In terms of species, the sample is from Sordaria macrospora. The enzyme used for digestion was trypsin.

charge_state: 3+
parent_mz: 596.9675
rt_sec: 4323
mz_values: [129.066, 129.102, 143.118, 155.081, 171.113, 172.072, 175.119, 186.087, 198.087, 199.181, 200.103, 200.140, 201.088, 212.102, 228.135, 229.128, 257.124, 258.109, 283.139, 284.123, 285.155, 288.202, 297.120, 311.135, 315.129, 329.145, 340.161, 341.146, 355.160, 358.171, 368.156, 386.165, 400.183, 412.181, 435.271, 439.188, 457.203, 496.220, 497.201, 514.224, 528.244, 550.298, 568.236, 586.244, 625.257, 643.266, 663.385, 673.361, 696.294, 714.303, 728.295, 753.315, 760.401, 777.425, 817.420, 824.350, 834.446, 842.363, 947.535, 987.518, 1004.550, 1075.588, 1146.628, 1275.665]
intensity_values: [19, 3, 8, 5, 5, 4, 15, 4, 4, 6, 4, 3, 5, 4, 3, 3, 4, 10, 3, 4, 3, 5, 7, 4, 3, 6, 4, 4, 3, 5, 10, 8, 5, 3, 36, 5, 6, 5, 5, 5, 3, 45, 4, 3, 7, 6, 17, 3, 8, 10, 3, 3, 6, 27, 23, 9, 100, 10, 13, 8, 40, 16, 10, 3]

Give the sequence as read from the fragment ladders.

The precursor, m/z 596.9675 with charge state 3+, has neutral mass 1787.881 Da.

y ladder (C-terminus first), start = water + proton (19.018):
y1 175.119: +156.101 = R
y2 288.202: +113.083 = L/I
y3 435.271: +147.069 = F
y4 550.298: +115.027 = D
y5 663.385: +113.087 = L/I
y6 777.425: +114.040 = N
y7 834.446: +57.021 = G
y8 947.535: +113.089 = L/I
y9 1004.550: +57.015 = G
y10 1075.588: +71.038 = A
y11 1146.628: +71.040 = A
y12 1275.665: +129.037 = E
The whole peptide (MH+) lies 513.22 above the last y ion, matching a gap that this step does not resolve

The b series goes from the N-terminus, and its starting value is a proton (1.007):
b(n) 129.066: +128.059 = a gap that may be Q, or A + G (this step gives no order)
b(n) 258.109: +129.043 = E
b(n) 315.129: +57.020 = G
b(n) 386.165: +71.036 = A
b(n) 514.224: +128.059 = a gap that may be Q, or A + G (this step gives no order)
b(n) 643.266: +129.042 = E
b(n) 714.303: +71.037 = A
b(n) 842.363: +128.060 = a gap that may be Q, or A + G (this step gives no order)

Partial sequence: (128.059 Da)EGA(128.059 Da)EAAGLGNLDFLR. L = Leu or Ile.

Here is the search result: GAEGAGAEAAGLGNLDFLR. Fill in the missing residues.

- GA: calculated 128.059, observed 128.059
- GA: calculated 128.059, observed 128.059
The peptide's calculated mass is 1787.880 Da.

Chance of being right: 99%
Fragment assignments:
| m/z | ion |
|---|---|
| 175.119 | y_1 |
| 288.202 | y_2 |
| 435.271 | y_3 |
| 550.298 | y_4 |
| 663.385 | y_5 |
| 777.425 | y_6 |
| 834.446 | y_7 |
| 947.535 | y_8 |
| 1004.550 | y_9 |
| 1075.588 | y_10 |
| 1146.628 | y_11 |
| 1275.665 | y_12 |
| 129.066 | b_2 |
| 258.109 | b_3 |
| 315.129 | b_4 |
| 386.165 | b_5 |
| 514.224 | b_7 |
| 643.266 | b_8 |
| 714.303 | b_9 |
| 842.363 | b_11 |
| 760.401 | y_6-NH3 |
| 817.420 | y_7-NH3 |
| 987.518 | y_9-NH3 |
| 297.120 | b_4-H2O |
| 368.156 | b_5-H2O |
| 496.220 | b_7-H2O |
| 625.257 | b_8-H2O |
| 696.294 | b_9-H2O |
| 824.350 | b_11-H2O |
| 358.171 | a_5 |
| 143.118 | internal GL-CO |
| 171.113 | internal GL |
| 172.072 | internal GN |
| 186.087 | internal GAG |
| 200.103 | internal AGA |
| 200.140 | internal NL-CO |
| 201.088 | internal AE |
| 228.135 | internal NL |
| 257.124 | internal GAGA |
| 285.155 | internal LGN |
| 329.145 | internal AEGA |
| 400.183 | internal GNLD |